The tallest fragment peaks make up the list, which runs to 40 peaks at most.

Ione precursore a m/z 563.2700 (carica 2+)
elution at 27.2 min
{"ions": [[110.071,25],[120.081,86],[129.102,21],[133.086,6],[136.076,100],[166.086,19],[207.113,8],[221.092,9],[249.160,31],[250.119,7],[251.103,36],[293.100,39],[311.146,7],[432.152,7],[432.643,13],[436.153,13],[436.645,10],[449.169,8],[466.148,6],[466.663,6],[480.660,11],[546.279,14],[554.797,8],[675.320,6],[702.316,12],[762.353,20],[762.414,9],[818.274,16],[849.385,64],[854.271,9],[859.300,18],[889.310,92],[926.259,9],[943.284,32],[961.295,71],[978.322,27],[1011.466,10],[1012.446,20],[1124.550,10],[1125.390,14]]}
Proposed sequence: LYSSESHRF, 99%
PTMs: none | Error: +0.3 ppm | Bond coverage: 6 of 8 | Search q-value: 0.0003 | Protein: Phosphatidylinositol-3,5-bisphosphate 3-phosphatase MTMR6 (MTMR6, Q9Y217) | Organism: Homo sapiens | Observed mass: 1124.525 Da | Order not shown by the fragments: S6-R8
Peak assignments:
136.076 imm Y
120.081 imm F
849.385 y7
251.103 internal YS
249.160 a2
110.071 imm H
1012.446 y8
762.353 y6
166.086 y1
546.279 y4
675.320 y5

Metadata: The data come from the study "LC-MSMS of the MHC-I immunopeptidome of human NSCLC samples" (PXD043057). The sample derives from Homo sapiens. Conditions of this sample: material: lung tumor tissue; clinical group: non-small cell lung carcinoma; extract: MHC class I immunoprecipitation (W6/32), eluted peptides. Which protease was used? None; the peptides were measured undigested. These spectra were measured on orbitrap.